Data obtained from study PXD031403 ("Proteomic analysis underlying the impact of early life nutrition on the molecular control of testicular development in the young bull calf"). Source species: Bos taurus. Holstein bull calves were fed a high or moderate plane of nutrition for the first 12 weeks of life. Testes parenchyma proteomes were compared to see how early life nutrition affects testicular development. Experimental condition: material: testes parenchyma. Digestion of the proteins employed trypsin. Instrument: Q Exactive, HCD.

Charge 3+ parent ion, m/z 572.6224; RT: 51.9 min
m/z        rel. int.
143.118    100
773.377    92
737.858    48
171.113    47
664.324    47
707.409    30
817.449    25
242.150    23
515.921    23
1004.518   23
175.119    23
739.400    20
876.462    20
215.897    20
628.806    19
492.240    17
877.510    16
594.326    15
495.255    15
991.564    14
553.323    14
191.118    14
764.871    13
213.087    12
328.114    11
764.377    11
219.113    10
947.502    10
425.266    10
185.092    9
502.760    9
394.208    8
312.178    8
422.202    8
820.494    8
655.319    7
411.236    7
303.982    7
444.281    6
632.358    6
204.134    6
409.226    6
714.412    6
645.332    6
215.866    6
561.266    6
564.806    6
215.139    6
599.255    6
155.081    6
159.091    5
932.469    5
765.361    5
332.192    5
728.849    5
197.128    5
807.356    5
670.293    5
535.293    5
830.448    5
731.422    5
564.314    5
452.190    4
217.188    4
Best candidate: GIAFADHGAHWQLHR (near certain)
Mods: none | Molecular formula: C78H110N26O19 | Calculated monoisotopic mass: 1714.8441 Da | Backbone bonds with an ion: 12 of 14 | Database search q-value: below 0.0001
Marked peaks: 175.119 -> y(1), 312.178 -> y(2), 425.266 -> y(3), 553.323 -> y(4), 739.400 -> y(5), 876.462 -> y(6), 947.502 -> y(7), 1004.518 -> y(8), 502.760 -> y(8)++, 628.806 -> y(10)++, 664.324 -> y(11)++, 737.858 -> y(12)++, 492.240 -> y(12)+++, 773.377 -> y(13)++, 515.921 -> y(13)+++, 171.113 -> b(2), 242.150 -> b(3), 655.319 -> y(11)-H2O++, 728.849 -> y(12)-H2O++, 764.377 -> y(13)-H2O++, 764.871 -> y(13)-NH3++, 143.118 -> a(2), 191.118 -> int AF-CO, 219.113 -> int AF, 159.091 -> imm. W
Further peaks fit a co-eluting peptide: GPNGLLVYQGK [z=2] - 155.081 -> b(2), 204.134 -> y(2), 332.192 -> y(3), 495.255 -> y(4), 594.326 -> y(5), 707.409 -> y(6), 820.494 -> y(7), 877.510 -> y(8), 991.564 -> y(9)